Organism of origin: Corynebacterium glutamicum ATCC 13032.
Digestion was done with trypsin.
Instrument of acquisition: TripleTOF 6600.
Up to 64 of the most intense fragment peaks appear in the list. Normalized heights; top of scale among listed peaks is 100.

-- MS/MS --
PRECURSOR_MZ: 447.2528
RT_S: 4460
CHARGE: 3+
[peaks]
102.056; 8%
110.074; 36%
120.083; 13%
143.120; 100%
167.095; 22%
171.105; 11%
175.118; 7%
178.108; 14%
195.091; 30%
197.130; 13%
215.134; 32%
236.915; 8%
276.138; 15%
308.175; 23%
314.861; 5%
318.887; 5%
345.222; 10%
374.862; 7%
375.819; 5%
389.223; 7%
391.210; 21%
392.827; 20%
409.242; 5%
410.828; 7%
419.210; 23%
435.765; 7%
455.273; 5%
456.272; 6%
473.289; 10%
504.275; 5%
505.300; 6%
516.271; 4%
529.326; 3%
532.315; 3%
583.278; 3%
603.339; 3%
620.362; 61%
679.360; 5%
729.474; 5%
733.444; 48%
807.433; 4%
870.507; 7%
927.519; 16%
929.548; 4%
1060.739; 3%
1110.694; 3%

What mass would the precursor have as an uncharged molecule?
First m/z − 1.00728, then × 3: 1338.737 Da.

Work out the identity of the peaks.
102.056 imm E | 110.074 imm H | 120.083 imm F | 143.120 a_2 | 167.095 internal GH-CO | 175.118 y_1 | 195.091 internal GH | 276.138 internal FQ | 308.175 internal IGH | 345.222 y_3 | 389.223 internal IFQ | 473.289 y_4 | 603.339 y_5-NH3 | 620.362 y_5 | 733.444 y_6 | 870.507 y_7 | 927.519 y_8

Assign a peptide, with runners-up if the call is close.
1. GIEIGHIFQLGR 99%

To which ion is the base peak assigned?
Identity of m/z 143.120: a_2 - the first 2 residues (GI), charge 1+, minus CO.

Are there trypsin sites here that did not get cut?
None were missed.

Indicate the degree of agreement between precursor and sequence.
Computed m/z 447.2542, giving -3.2 ppm error.

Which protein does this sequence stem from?
Proline--tRNA ligase (proS, Q8NP31), residues 424 to 435.